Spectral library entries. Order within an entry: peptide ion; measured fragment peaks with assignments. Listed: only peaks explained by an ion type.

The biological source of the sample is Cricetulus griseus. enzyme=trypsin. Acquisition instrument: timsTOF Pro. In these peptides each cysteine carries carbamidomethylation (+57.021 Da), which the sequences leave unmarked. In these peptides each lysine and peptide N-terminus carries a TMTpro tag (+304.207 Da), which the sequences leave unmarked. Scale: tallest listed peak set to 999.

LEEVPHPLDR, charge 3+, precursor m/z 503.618
110.0720[945] (immonium H) / 175.1170[384] (y1) / 273.1200[120] (y2-NH3) / 403.2260[171] (y3) / 418.3020[209] (b1) / 483.2540[418] (y4-NH3) / 500.2810[790] (y4) / 519.3480[166] (a2)
547.3370[468] (b2) / 637.3420[160] (y5) / 648.3840[227] (a3) / 676.3810[999] (b3) / 734.4020[375] (y6)
Reliability: confident, 99%